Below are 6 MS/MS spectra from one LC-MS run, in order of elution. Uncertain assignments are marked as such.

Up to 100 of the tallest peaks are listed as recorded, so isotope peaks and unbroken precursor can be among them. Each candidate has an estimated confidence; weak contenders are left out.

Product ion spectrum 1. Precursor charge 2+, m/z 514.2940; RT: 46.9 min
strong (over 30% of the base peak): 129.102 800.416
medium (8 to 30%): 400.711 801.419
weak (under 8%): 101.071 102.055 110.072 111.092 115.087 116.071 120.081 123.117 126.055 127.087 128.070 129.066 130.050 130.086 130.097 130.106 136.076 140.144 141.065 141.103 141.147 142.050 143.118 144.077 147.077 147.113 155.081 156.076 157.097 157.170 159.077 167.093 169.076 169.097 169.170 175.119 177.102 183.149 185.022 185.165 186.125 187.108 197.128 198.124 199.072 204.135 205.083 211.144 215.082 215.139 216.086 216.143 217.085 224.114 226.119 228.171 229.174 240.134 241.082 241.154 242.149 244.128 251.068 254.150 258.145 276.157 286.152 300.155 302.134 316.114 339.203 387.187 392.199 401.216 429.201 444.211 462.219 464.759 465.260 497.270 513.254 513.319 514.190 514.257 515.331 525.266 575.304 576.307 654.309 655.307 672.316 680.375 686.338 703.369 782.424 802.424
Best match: VKPQLE[Carbamidomethyl]EK
Certainty: 0.75
What each peak is:
* 147.113 = y1
* 276.157 = y2
* 462.219 = y3
* 575.304 = y4
* 703.369 = y5
* 800.416 = y6
* 400.711 = y6++
* 464.759 = y7++
* 228.171 = b2
* 129.102 = y1-H2O
* 130.086 = y1-NH3
* 258.145 = y2-H2O
* 444.211 = y3-H2O
* 686.338 = y5-NH3
* 392.199 = y6-NH3++
* 211.144 = b2-NH3
* 339.203 = int PQL
* 429.201 = int LE[Carbamidomethyl]E
* 525.266 = int PQLE[Carbamidomethyl]
* 654.309 = int PQLE[Carbamidomethyl]E
* 101.071 = imm. Q
* 102.055 = imm. E
* 229.174 = b2 isotope
* 401.216 = y6++ isotope
* 465.260 = y7++ isotope
* 576.307 = y4 isotope
* 655.307 = int PQLE[Carbamidomethyl]E isotope
* 801.419 = y6 isotope
* 802.424 = y6 2nd isotope

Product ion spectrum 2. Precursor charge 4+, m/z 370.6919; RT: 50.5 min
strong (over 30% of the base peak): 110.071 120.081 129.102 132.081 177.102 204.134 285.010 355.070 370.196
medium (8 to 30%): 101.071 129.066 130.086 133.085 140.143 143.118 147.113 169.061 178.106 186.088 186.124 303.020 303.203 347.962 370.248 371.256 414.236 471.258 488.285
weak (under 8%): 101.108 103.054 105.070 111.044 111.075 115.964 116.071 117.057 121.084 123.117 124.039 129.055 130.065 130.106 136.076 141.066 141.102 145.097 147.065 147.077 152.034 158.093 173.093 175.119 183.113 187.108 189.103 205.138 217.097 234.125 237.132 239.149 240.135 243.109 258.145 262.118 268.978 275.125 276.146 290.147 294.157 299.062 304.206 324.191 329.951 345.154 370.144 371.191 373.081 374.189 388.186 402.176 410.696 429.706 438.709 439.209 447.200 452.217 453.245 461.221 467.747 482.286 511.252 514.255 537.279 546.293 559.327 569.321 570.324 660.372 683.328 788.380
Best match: [Carbamidomethyl]-FGQGVHHTAGQVGK
Certainty: 0.70
What each peak is:
* 147.113 = y1
* 204.134 = y2
* 303.203 = y3
* 488.285 = y5
* 559.327 = y6
* 660.372 = y7
* 467.747 = y9++
* 262.118 = b2
* 447.200 = b4
* 683.328 = b6
* 410.696 = b7++
* 461.221 = b8++
* 129.102 = y1-H2O
* 130.086 = y1-NH3
* 186.124 = y2-H2O
* 187.108 = y2-NH3
* 414.236 = y4-NH3
* 471.258 = y5-NH3
* 537.279 = y11-NH3++
* 452.217 = b8-H2O++
* 177.102 = a1
* 234.125 = a2
* 129.066 = int AG
* 145.097 = int TA-CO
* 158.093 = int GQ-CO
* 173.093 = int TA
* 186.088 = int GQ
* 243.109 = int GQG
* 275.125 = int HH
* 294.157 = int GVH
* 101.071 = imm. Q
* 101.108 = imm. K
* 110.071 = imm. H
* 120.081 = imm. F
* 111.075 = imm. H isotope
* 121.084 = imm. F isotope
* 130.106 = y1-H2O isotope
* 178.106 = a1 isotope
* 205.138 = y2 isotope
* 304.206 = y3 isotope

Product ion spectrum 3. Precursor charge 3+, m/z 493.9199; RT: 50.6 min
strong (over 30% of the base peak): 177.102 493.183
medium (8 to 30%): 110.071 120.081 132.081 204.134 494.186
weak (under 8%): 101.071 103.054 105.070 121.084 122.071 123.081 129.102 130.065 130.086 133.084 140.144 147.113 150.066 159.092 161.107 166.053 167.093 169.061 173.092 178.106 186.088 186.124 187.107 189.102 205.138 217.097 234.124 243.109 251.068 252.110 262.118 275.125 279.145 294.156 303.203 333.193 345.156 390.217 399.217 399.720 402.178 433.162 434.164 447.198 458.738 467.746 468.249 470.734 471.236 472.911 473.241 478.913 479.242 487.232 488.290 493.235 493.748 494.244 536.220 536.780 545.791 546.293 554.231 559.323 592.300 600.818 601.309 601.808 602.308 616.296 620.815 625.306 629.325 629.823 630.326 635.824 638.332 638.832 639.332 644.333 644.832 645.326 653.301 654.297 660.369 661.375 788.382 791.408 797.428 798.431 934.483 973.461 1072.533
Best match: [Carbamidomethyl]-FGQGVHHTAGQVGK
Certainty: 0.85
Protein match: Suprabasin (SBSN, Q6UWP8) | Species: Homo sapiens
What each peak is:
* 147.113 = y1
* 204.134 = y2
* 303.203 = y3
* 559.323 = y6
* 660.369 = y7
* 797.428 = y8
* 399.217 = y8++
* 934.483 = y9
* 467.746 = y9++
* 545.791 = y11++
* 638.332 = y13++
* 262.118 = b2
* 447.198 = b4
* 129.102 = y1-H2O
* 130.086 = y1-NH3
* 186.124 = y2-H2O
* 187.107 = y2-NH3
* 458.738 = y9-H2O++
* 600.818 = y12-H2O++
* 601.309 = y12-NH3++
* 629.325 = y13-H2O++
* 629.823 = y13-NH3++
* 177.102 = a1
* 234.124 = a2
* 173.092 = int TA
* 186.088 = int GQ
* 243.109 = int GQG
* 275.125 = int HH
* 294.156 = int GVH
* 101.071 = imm. Q
* 110.071 = imm. H
* 120.081 = imm. F
* 121.084 = imm. F isotope
* 178.106 = a1 isotope
* 205.138 = y2 isotope
* 399.720 = y8++ isotope
* 468.249 = y9++ isotope
* 546.293 = y11++ isotope
* 601.808 = y12-NH3++ isotope
* 602.308 = y12-NH3++ 2nd isotope
* 630.326 = y13-NH3++ isotope
* 638.832 = y13++ isotope
* 639.332 = y13++ 2nd isotope
* 661.375 = y7 isotope
* 798.431 = y8 isotope

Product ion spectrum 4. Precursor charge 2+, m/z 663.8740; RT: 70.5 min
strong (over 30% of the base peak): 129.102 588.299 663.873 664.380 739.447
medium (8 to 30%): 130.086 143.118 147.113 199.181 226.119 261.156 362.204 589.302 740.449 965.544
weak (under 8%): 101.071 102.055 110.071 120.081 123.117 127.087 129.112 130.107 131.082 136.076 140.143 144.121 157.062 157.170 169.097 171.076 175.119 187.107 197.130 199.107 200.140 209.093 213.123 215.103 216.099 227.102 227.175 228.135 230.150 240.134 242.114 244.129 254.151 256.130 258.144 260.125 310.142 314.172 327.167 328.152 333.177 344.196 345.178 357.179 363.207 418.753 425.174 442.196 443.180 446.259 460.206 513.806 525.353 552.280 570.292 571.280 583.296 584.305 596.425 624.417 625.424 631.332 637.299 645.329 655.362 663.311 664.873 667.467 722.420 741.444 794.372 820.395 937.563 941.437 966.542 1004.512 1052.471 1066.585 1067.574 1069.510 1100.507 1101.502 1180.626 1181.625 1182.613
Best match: [Carbamidomethyl]-RVVIVDPETNK
Certainty: 0.55
What each peak is:
* 147.113 = y1
* 261.156 = y2
* 362.204 = y3
* 588.299 = y5
* 525.353 = b4
* 624.417 = b5
* 739.447 = b6
* 418.753 = b7++
* 965.544 = b8
* 1066.585 = b9
* 1180.626 = b10
* 129.102 = y1-H2O
* 130.086 = y1-NH3
* 244.129 = y2-NH3
* 344.196 = y3-H2O
* 345.178 = y3-NH3
* 570.292 = y5-H2O
* 722.420 = b6-NH3
* 596.425 = a5
* 655.362 = p-NH3++
* 663.873 = p++
* 187.107 = int VD-CO
* 199.107 = int PE-CO
* 209.093 = int PE-H2O
* 215.103 = int VD
* 216.099 = int TN
* 227.102 = int PE
* 310.142 = int PET-H2O
* 328.152 = int PET
* 442.196 = int PETN
* 443.180 = int DPET
* 102.055 = imm. E
* 129.112 = imm. R
* 130.107 = y1-H2O isotope
* 363.207 = y3 isotope
* 589.302 = y5 isotope
* 625.424 = b5 isotope
* 664.380 = p++ isotope
* 740.449 = b6 isotope
* 966.542 = b8 isotope
* 1181.625 = b10 isotope

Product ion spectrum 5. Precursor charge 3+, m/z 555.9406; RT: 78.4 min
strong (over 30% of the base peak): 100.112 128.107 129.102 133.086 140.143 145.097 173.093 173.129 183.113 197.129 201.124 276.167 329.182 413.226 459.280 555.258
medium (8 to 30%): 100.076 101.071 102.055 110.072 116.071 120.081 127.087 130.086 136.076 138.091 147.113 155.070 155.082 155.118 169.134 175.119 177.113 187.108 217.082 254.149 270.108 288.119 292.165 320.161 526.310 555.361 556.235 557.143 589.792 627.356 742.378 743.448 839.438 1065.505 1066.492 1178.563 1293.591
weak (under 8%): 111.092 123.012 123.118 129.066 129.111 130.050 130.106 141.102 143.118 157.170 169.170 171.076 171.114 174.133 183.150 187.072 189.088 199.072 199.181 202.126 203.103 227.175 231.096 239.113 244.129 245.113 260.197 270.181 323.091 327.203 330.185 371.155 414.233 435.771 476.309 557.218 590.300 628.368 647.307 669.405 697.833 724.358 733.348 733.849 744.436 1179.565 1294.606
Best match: VTATDLD[Dehydrated]EPDTLHTR
Certainty: 0.60
Not ruled out: VTATDLDE[Dehydrated]PDTLHTR - 0.25
The doubt is over which residue is modified.
Protein match: Desmocollin-1 (DSC1, Q08554) | Species: Homo sapiens
What each peak is (top candidate):
* 175.119 = y1
* 276.167 = y2
* 413.226 = y3
* 526.310 = y4
* 627.356 = y5
* 742.378 = y6
* 839.438 = y7
* 1065.505 = y9
* 1178.563 = y10
* 589.792 = y10++
* 1293.591 = y11
* 647.307 = y11++
* 697.833 = y12++
* 733.348 = y13++
* 201.124 = b2
* 183.113 = b2-H2O
* 254.149 = b3-H2O
* 173.129 = a2
* 270.108 = int ATD-H2O
* 288.119 = int ATD
* 102.055 = imm. E
* 110.072 = imm. H
* 174.133 = a2 isotope
* 202.126 = b2 isotope
* 414.233 = y3 isotope
* 733.849 = y13++ isotope
* 1179.565 = y10 isotope

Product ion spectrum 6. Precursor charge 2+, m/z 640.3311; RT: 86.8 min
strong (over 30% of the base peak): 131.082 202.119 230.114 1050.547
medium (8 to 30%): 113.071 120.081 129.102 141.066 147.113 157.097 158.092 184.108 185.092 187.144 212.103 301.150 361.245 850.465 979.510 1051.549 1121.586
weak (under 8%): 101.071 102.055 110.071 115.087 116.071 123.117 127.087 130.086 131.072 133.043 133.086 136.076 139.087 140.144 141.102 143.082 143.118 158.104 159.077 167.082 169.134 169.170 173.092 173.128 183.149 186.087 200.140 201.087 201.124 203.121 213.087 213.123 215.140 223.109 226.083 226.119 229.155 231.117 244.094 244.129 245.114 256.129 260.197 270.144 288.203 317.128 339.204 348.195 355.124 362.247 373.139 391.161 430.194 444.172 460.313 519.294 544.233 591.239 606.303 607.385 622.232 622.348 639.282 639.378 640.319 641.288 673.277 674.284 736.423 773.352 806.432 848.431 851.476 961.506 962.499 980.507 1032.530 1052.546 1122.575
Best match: [Carbamidomethyl]-TAAENEFVTLK
Certainty: 0.85
What each peak is:
* 147.113 = y1
* 260.197 = y2
* 361.245 = y3
* 460.313 = y4
* 607.385 = y5
* 736.423 = y6
* 850.465 = y7
* 979.510 = y8
* 1050.547 = y9
* 1121.586 = y10
* 159.077 = b1
* 230.114 = b2
* 301.150 = b3
* 430.194 = b4
* 544.233 = b5
* 673.277 = b6
* 129.102 = y1-H2O
* 130.086 = y1-NH3
* 961.506 = y8-H2O
* 1032.530 = y9-H2O
* 212.103 = b2-H2O
* 131.082 = a1
* 202.119 = a2
* 115.087 = int AA-CO
* 143.082 = int AA
* 173.092 = int AE-CO
* 173.128 = int VT-CO
* 187.144 = int TL-CO
* 201.087 = int AE
* 201.124 = int VT
* 215.140 = int TL
* 226.083 = int EN-H2O
* 244.094 = int EN
* 348.195 = int FVT
* 391.161 = int NEF
* 444.172 = int AENE
* 102.055 = imm. E
* 120.081 = imm. F
* 203.121 = a2 isotope
* 231.117 = b2 isotope
* 362.247 = y3 isotope
* 674.284 = b6 isotope
* 980.507 = y8 isotope
* 1051.549 = y9 isotope
* 1052.546 = y9 2nd isotope

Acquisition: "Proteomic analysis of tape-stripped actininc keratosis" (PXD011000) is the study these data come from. In terms of species, the sample is from Homo sapiens. Tape-stripped stratum corneum; RapiGest extraction with sonication and heating, TCEP reduction, iodoacetamide alkylation, trypsin digestion, Oasis HLB desalting; label-free LC-MS/MS on Q Exactive. Peptides were generated by digestion with trypsin. Note that the data were acquired on Q Exactive with HCD fragmentation.